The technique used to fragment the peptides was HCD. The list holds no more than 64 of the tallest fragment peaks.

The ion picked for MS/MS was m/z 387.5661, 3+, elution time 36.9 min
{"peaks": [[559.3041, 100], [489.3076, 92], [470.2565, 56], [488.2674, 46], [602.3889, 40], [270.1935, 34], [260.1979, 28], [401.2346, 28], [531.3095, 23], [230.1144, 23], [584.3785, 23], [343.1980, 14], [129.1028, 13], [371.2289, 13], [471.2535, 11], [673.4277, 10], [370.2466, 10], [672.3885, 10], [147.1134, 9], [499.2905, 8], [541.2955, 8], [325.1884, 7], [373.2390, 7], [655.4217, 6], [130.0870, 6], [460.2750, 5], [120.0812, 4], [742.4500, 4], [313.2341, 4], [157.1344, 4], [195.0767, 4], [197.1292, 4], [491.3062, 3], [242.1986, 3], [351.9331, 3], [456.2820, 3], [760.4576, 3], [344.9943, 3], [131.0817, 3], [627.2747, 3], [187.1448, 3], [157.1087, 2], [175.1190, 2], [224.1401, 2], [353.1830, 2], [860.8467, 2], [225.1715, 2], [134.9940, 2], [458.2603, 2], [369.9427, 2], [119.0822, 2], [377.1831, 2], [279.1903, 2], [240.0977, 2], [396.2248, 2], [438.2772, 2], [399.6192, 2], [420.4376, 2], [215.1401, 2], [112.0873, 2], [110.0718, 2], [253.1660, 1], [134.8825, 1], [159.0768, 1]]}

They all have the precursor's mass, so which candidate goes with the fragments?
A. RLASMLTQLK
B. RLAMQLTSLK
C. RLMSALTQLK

Candidate C.

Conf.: 99%
Labelled peaks:
  112.09 imm(R-NH3)
  129.10 y1-H2O
  130.09 y1-NH3
  131.08 internal SA-CO
  147.11 y1
  159.08 internal SA
  187.14 internal LT-CO
  197.13 internal LT-H2O
  215.14 internal LT
  230.11 internal TQ
  242.20 a2
  253.17 b2-NH3
  260.20 y2
  270.19 b2
  325.19 internal LTQ-H2O
  343.20 internal LTQ
  370.25 y3-H2O
  371.23 y3-NH3
  373.24 a3
  401.23 b3
  456.28 internal LTQL
  460.28 a4
  470.26 b4-H2O
  488.27 b4
  489.31 y4
  531.31 a5
  541.30 b5-H2O
  559.30 b5
  584.38 y5-H2O
  602.39 y5
  655.42 y6-H2O
  672.39 b6
  673.43 y6
  742.45 y7-H2O
  760.46 y7